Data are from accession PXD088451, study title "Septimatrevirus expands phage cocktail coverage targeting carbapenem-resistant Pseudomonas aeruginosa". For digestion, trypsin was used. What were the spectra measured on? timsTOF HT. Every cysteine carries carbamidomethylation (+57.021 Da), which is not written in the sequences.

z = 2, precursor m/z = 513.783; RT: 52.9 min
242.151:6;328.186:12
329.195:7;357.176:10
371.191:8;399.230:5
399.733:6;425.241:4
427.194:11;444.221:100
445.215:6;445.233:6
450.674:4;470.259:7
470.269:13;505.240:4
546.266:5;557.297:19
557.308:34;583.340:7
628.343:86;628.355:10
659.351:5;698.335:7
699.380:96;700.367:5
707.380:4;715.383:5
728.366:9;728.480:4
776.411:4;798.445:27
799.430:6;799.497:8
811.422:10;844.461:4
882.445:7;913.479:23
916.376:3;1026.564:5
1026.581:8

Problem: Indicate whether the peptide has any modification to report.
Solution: Negative.

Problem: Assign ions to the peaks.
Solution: 242.151 is internal-VAA, 328.186 is b3+, 357.176 is internal-DVAA, 399.230 is b4+, 399.733 is y8++, 427.194 is y4-NH3+, 444.221 is y4+, 470.259 is b5+, 557.308 is y5+, 583.340 is b6+, 628.343 is y6+, 699.380 is y7+, 798.445 is y8+, 913.479 is y9+, 1026.564 is precursor+

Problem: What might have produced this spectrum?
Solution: LDVAALPGDR (confident, 99%)

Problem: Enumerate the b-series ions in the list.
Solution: b3, b4, b5 and b6.